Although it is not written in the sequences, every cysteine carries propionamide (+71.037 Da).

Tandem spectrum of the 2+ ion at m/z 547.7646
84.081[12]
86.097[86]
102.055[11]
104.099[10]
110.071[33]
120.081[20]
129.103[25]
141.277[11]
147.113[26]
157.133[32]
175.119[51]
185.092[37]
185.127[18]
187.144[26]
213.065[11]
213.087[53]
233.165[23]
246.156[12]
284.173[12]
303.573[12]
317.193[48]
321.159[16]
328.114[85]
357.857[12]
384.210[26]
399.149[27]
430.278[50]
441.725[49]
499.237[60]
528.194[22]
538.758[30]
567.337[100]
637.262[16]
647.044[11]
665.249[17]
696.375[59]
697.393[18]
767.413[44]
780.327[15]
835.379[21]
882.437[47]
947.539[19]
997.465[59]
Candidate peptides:
  PDDAEHLAAR - 0.99
Modifications: none
Chemical formula: C45H71N15O17
Mass error: -0.5 ppm
Explained intensity: 78%
Bonds covered: 9 of 9
Neutral mass: 1093.515 Da
Cleavage: one end was not made by the enzyme
Fragment matches:
- y5, 567.34
- imm L/I, 86.10
- b3, 328.11
- y9^2, 499.24
- y6, 696.38
- y9, 997.47
- b2, 213.09
- y1, 175.12
- y4, 430.28
- y8^2, 441.73
- y3, 317.19
- y8, 882.44
- y7, 767.41
- a2, 185.09
- imm H, 110.07
- int(LA-CO), 157.13
- precursor-H2O^2, 538.76
- b4, 399.15
- y7^2, 384.21
- b5, 528.19
- int(LA), 185.13
- b6, 665.25
- y2, 246.16
- y5^2, 284.17
- imm E, 102.06

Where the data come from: Organism: Bos taurus. Sample details: strain: German Holstein; material: kidney cortex and medulla; medium: total mixed ration, 15% crude protein. Peptides were produced with trypsin as the protease. For these measurements the instrument was Q Exactive HF.